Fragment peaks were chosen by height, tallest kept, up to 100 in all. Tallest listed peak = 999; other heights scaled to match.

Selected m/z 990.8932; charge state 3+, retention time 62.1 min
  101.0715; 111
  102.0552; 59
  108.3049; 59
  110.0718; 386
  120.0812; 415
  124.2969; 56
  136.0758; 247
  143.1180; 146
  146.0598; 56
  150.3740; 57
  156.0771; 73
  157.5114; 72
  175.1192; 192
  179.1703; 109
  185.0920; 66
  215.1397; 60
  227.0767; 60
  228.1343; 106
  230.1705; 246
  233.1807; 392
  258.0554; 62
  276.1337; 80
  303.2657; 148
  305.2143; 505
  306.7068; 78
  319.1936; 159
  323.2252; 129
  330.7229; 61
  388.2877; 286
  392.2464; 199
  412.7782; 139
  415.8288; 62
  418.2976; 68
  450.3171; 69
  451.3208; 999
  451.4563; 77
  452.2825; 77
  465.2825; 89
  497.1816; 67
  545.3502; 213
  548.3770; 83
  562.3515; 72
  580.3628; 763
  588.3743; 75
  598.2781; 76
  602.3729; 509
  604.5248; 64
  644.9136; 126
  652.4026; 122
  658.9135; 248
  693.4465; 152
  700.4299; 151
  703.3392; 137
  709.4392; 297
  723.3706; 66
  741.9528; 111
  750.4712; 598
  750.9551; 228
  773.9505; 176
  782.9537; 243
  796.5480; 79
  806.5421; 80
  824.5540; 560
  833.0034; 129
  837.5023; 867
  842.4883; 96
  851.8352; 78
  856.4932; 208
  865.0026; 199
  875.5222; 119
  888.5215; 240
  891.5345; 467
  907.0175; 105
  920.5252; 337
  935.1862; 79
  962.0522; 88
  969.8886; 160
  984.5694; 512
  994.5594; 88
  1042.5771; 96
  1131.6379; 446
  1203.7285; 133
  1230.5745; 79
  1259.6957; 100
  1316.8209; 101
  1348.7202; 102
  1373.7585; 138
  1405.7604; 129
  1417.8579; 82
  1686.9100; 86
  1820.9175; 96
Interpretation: (+304.21)-SK(+304.21)PPANITM(+15.99)FQFFSGIEK(+304.21)
Certainty: 99%
Modifications: a TMTpro tag on the N-terminus, a TMTpro tag on K2, oxidation on M9 and a TMTpro tag on K18 | Formula: C119[13C]21H219N25[15N]6O36S | Calculated monoisotopic mass: 2969.6506 Da | Precursor mass error: +2.4 ppm | Explained intensity: 57% | Cleavages seen: 15 of 17 | Protein match: Protein FAM98A (FAM98A, Q8NCA5) | Taxon: Homo sapiens | Neutral mass: 2969.658 Da | Order not shown by the fragments: P3-A5
Peak labels: 451.3208 [y1], 580.3628 [y2], 693.4465 [y3], 750.4712 [y4], 837.5023 [y5], 984.5694 [y6], 1131.6379 [y7], 1259.6957 [y8], 392.2464 [b1], 824.5540 [b2], 412.7782 [b2^2], 545.3502 [b5^2], 1203.7285 [b6], 602.3729 [b6^2], 1316.8209 [b7], 658.9135 [b7^2], 1417.8579 [b8], 709.4392 [b8^2], 782.9537 [b9^2], 856.4932 [b10^2], 920.5252 [b11^2], 562.3515 [y2-18], 806.5421 [b2-18], 700.4299 [b8-18^2], 773.9505 [b9-18^2], 796.5480 [a2], 215.1397 [internal-IT], 228.1343 [internal-NI], 276.1337 [internal-FQ], 101.0715 [imm(Q)], 102.0552 [imm(E)], 120.0812 [imm(F)], 305.2143 [tag ion]

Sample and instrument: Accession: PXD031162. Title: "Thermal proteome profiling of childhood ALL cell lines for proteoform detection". Derived from Homo sapiens. Recorded for this sample: material: cells; health: childhood B cell precursor acute lymphoblastic leukemia; extract: soluble protein after heat treatment; fraction: 55. The digesting enzyme was trypsin. How were the spectra acquired? On Q Exactive HF, using HCD.